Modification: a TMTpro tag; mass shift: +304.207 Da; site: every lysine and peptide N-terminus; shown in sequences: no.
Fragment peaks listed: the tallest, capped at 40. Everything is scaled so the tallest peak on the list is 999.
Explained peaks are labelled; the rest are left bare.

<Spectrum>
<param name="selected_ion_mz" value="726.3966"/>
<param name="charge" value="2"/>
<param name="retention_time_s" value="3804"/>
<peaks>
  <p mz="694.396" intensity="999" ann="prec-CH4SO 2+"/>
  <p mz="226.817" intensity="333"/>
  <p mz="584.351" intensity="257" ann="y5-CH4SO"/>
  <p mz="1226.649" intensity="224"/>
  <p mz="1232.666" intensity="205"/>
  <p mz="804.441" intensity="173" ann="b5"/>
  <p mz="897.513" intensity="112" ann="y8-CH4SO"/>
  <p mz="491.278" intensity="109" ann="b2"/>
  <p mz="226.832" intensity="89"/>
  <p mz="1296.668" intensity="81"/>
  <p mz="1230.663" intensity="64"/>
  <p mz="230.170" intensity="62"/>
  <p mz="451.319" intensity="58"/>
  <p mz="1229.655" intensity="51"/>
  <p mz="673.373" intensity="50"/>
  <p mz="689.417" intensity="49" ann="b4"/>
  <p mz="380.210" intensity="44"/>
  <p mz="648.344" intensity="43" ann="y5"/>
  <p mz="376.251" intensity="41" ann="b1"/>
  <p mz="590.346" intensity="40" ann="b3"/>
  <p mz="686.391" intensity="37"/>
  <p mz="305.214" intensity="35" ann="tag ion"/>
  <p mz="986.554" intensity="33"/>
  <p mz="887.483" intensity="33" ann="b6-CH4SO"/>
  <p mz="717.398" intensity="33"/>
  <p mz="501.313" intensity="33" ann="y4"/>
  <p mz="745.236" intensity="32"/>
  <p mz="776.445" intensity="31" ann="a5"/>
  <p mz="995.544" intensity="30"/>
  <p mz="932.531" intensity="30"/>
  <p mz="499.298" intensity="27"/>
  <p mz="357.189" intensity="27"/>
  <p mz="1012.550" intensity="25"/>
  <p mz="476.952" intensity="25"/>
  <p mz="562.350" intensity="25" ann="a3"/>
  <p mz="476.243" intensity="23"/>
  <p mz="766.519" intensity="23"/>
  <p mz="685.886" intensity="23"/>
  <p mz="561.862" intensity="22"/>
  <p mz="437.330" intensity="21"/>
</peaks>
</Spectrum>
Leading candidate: ADVVDM[Oxidation]VINR
Probability: 90%
Modified residues: oxidation on M6
Calculated mass: 1450.7775 Da
Error: +0.8 ppm
Bond coverage: 6 of 9
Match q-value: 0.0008
Source protein: 2-methylcitrate dehydratase (Bd2500, Q6MKA6)
Position in protein: 37-46
Residues the ladder does not order: V7-R10

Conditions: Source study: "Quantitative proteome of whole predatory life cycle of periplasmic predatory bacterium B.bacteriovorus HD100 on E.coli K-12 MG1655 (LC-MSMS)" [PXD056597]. Source species: Bdellovibrio bacteriovorus HD100. The sample: strain: HD100 and K-12 MG1655; material: cell pellet; genotype: wild type; medium: Ca/HEPES buffer. For digestion, trypsin was used. The instrument in this experiment was Orbitrap Fusion Lumos.